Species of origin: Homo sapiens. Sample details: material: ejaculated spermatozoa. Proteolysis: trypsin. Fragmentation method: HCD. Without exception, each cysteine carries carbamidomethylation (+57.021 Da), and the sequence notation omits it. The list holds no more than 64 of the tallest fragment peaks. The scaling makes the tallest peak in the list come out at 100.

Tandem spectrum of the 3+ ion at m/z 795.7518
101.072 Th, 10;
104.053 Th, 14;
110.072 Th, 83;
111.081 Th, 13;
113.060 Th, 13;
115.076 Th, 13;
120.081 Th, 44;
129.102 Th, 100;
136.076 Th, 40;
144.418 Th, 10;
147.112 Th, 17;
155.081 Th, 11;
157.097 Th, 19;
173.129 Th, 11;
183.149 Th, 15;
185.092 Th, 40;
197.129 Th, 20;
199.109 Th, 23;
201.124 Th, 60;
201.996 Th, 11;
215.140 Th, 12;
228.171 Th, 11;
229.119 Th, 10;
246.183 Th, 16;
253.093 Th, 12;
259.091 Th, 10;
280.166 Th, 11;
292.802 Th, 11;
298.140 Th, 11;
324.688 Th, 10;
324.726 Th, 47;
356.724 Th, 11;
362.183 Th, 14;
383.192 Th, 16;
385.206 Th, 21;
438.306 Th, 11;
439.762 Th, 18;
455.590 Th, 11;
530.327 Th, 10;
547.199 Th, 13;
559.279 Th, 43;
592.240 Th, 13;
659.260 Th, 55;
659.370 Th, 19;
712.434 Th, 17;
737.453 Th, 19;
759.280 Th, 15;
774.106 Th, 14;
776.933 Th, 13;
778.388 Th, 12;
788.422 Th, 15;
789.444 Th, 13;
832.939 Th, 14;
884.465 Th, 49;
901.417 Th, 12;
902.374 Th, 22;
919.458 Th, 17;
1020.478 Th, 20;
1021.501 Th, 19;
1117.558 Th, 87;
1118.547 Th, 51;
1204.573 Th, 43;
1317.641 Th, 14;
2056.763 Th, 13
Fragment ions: 147.112 is y_1; 246.183 is y_2; 530.327 is y_5; 659.370 is y_6; 788.422 is y_7; 919.458 is y_8; 1117.558 is y_10; 559.279 is y_10++; 1204.573 is y_11; 383.192 is b_4; 737.453 is b_7; 129.102 is y_1-H2O; 228.171 is y_2-H2O; 385.206 is int(PSLS); 104.053 is M immonium
Ranking:
- GDPIKILM[Oxidation]PSLSPTMEEGNIVK [90%]
Modified residues: oxidation on M8; Formula: C104H177N25O34S2; Mass error: +0.2 ppm; Observed mass: 2384.234 Da; Order taken from the database: G1-I4, K5-L7, M8-L11, P13-T14, G18-I20